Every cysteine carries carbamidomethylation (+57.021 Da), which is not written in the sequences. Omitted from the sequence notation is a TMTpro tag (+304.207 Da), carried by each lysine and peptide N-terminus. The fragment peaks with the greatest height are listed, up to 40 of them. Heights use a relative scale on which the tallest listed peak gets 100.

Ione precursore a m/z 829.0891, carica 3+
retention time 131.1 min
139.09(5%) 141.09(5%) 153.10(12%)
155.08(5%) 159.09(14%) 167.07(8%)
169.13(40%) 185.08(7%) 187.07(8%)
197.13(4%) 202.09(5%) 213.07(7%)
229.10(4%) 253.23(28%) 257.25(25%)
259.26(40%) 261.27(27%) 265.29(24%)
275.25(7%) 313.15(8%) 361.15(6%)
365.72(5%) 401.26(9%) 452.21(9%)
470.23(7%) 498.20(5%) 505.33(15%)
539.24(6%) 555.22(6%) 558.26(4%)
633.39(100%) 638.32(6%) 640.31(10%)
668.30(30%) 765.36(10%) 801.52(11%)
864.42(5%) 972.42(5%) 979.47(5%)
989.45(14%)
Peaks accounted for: [(989.45, "y10"), (505.33, "b2 +TV"), (633.39, "b3 +Q"), (972.42, "y10-NH3"), (498.20, "int(PMGPD)"), (555.22, "int(PMGPDG)")]
Sequence: TVQPVPMGPDGLPVDASSVSNN 0.60
Neutral mass: 2484.245 Da

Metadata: The sample under study is from Cricetulus griseus. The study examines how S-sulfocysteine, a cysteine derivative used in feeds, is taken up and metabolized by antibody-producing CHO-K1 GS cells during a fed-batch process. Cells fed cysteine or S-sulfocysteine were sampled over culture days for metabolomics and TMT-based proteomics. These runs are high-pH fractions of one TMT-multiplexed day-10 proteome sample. Recorded for this sample: run type: fraction series; strain: CHO-K1 GS; material: cells; extract: tryptic peptides, high pH reversed-phase fraction; fraction: fraction 2. The enzyme used for digestion was trypsin. The mass spectrometer was timsTOF Pro.